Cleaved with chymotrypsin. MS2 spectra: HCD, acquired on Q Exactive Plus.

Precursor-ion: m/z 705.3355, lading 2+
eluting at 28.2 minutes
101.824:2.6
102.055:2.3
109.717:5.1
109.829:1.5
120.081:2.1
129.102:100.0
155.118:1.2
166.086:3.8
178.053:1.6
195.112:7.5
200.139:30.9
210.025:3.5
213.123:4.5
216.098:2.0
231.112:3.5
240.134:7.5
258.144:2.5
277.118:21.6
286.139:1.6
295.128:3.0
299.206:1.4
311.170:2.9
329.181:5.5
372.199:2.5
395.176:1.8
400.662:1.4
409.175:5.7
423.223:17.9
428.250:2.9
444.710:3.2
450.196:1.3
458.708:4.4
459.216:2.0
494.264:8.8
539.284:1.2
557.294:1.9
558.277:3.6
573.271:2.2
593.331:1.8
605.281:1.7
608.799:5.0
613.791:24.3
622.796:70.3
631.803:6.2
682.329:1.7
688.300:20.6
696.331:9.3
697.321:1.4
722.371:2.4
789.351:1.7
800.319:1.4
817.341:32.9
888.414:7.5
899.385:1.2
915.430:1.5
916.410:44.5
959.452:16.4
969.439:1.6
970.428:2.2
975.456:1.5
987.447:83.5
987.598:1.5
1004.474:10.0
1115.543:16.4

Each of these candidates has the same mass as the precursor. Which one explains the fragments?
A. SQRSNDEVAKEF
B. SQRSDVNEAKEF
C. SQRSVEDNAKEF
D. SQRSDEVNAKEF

The answer is A.

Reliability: firm
Explained peaks: 102.055 imm. E, 120.081 imm. F, 166.086 y1, 200.139 internal AK, 216.098 b2, 240.134 internal KE-18, 258.144 internal KE, 277.118 y2-18, 295.128 y2, 299.206 internal VAK, 311.170 internal AKE-18, 329.181 internal AKE, 372.199 b3, 400.662 b7-17(2+), 409.175 b7(2+), 423.223 y3, 428.250 internal EVAK, 450.196 b8-17(2+), 458.708 b8(2+), 494.264 y4, 558.277 b10(2+), 573.271 b5, 593.331 y5, 613.791 b11-18(2+), 622.796 b11(2+), 688.300 b6, 696.331 p-18(2+), 722.371 y6, 789.351 a7, 800.319 b7-17, 817.341 b7, 888.414 a8, 899.385 b8-17, 916.410 b8, 959.452 a9, 969.439 b9-18, 970.428 b9-17, 987.447 b9, 1115.543 b10